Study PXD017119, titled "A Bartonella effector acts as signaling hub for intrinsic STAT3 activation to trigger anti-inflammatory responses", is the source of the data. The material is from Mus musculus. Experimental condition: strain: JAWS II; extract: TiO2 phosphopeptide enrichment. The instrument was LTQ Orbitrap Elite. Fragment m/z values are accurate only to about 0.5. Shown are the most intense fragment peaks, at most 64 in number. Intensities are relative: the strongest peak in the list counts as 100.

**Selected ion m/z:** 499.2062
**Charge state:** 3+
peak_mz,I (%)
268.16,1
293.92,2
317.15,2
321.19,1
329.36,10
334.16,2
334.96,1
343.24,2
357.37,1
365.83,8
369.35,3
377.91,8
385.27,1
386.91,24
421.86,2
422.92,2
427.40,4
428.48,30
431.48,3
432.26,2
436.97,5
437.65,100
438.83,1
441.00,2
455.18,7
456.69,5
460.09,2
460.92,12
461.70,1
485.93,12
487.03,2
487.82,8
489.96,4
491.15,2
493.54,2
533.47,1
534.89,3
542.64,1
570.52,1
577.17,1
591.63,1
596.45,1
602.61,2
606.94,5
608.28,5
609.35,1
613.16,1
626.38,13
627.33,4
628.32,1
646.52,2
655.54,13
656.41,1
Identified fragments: 428.48 is y3 +NS(+79.97)K, 655.54 is y5 +VQ, 534.89 is b9²⁺, 369.35 is b3-H2O, 626.38 is b11-H3PO4²⁺, 656.41 is y5 iso1
Candidates, best first:
* EEQHESTVQNS(+79.97)K | weak, 60%
* EEQHES(+79.97)TVQNSK | very weak, 25%
* EEQHEST(+79.97)VQNSK | very weak, 15%
The fragments leave the site open.
Neutral mass: 1494.597 Da